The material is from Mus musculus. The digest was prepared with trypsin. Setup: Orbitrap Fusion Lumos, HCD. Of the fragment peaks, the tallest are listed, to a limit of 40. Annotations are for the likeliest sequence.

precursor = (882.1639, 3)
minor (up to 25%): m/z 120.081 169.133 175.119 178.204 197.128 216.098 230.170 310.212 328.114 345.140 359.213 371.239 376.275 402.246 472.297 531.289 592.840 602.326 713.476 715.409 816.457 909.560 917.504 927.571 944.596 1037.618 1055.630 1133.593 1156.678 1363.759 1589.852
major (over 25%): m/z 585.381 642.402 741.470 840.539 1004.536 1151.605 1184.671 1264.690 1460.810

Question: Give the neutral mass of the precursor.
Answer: 2643.470 Da, where the mass equals 3 times (m/z − 1.00728).

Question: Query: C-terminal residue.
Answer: The residue is arginine (R).

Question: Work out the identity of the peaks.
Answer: y1 (175.119), y3 (402.246), y4 (531.289), y5 (602.326), y6 (715.409), y7 (816.457), y8 (917.504), y9 (1004.536), y10 (1151.605), y11 (1264.690), y12 (1363.759), y13 (1460.810), y14 (1589.852), b1 (359.213), b2 (472.297), b3 (585.381), b4 (642.402), b5 (741.470), b6 (840.539), b7 (927.571), b8 (1055.630), b9 (1184.671), y10-H2O (1133.593), b7-H2O (909.560), b8-H2O (1037.618), a5 (713.476), a9 (1156.678), int. PV-CO (169.133), int. PV (197.128), int. SQ (216.098), int. PVL (310.212), int. SQE (345.140), immonium F (120.081), intact tag (230.170)

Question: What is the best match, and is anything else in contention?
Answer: (tmt)-EIIGVVSQEPVLFSTTIAENIR, 99%

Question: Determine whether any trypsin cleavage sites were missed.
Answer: Missed cleavages: none.

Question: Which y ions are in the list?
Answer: y1, y3, y4, y5, y6, y7, y8, y9, y10, y11, y12, y13 and y14.

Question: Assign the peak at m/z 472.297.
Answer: mz=472.297; ion=b2; description=the first 2 residues (EI), charge 1+

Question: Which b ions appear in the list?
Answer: b1, b2, b3, b4, b5, b6, b7, b8 and b9.